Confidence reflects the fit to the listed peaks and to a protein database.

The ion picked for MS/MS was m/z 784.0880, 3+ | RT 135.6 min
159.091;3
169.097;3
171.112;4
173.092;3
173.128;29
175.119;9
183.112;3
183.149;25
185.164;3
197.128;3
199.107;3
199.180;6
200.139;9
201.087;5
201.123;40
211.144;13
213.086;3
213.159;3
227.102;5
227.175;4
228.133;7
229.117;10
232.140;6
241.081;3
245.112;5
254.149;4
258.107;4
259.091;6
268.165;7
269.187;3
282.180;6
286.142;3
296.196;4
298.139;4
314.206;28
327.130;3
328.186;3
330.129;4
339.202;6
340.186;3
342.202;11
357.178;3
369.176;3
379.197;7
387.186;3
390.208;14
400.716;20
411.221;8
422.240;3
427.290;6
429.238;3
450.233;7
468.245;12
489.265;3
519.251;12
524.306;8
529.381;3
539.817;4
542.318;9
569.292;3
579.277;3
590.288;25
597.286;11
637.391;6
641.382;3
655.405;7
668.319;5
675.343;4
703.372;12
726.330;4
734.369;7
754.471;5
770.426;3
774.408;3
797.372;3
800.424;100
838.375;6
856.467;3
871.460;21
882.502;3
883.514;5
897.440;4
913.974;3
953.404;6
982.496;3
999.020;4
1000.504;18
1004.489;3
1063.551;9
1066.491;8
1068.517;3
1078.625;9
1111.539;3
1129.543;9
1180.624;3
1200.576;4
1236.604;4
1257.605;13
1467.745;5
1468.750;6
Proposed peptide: SLLLDLVEPLGAEEAPLAESAGR
Match confidence: 0.99
Elemental formula: C103H172N26O36
Calculated monoisotopic mass: 2349.2428 Da
Error: -0.2 ppm
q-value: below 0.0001
Protein's organism: Ruegeria pomeroyi
Observed mass: 2349.242 Da
What each peak is: 800.424 [y(8)] | 201.123 [b(2)] | 173.128 [a(2)] | 314.206 [b(3)] | 183.149 [int PL-CO] | 590.288 [y(6)] | 871.460 [y(9)] | 400.716 [y(8) 2+] | 1000.504 [y(10)] | 390.208 [y(4)] | 1257.605 [y(13)] | 211.144 [int PL] | 703.372 [y(7)] | 468.245 [int PLGAE] | 519.251 [y(5)] | 342.202 [int LLD] | 597.286 [int PLGAEE] | 229.117 [int LD] | 542.318 [b(5)] | 1129.543 [y(11)] | 175.119 [y(1)] | 411.221 [int EAPL] | 524.306 [b(5)-H2O] | 734.369 [y(15) 2+] | 268.165 [int PLG] | 655.405 [b(6)] | 1468.750 [y(15) 13C] | 339.202 [int PLGA] | 232.140 [y(2)] | 199.180 [int LL-CO] | 282.180 [int APL] | 637.391 [b(6)-H2O] | 427.290 [b(4)] | 259.091 [int EE] | 201.087 [int AE] | 1467.745 [y(15)] | 883.514 [b(8)] | 754.471 [b(7)] | 227.102 [int EP] | 1200.576 [y(12)] | 330.129 [int AEE] | 296.196 [b(3)-H2O] | 298.139 [int EAP] | 227.175 [int LL] | 258.107 [int GAE] | 171.112 [int LG] | 183.112 [b(2)-H2O] | 241.081 [int EE-H2O] | 213.159 [int LV] | 328.186 [int DLV] | 169.097 [int AP] | 569.292 [int PLAESA] | 982.496 [y(10)-H2O] | 199.107 [int EP-CO] | 185.164 [int LV-CO] | 173.092 [int AE-CO] | 1111.539 [y(11)-H2O] | 340.186 [int EPL]

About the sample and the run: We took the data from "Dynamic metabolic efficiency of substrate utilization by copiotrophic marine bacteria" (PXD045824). Species listed for the study: Alteromonas macleodii and Ruegeria pomeroyi DSS-3. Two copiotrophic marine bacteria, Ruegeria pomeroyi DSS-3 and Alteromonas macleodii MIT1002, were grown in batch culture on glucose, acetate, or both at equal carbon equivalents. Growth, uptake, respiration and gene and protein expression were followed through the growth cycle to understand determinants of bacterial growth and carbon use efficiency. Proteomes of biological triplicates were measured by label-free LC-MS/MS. Sample conditions: strain: DSS-3; material: cells; medium: glucose + acetate. Digestion protease: trypsin. Measured on Orbitrap Fusion.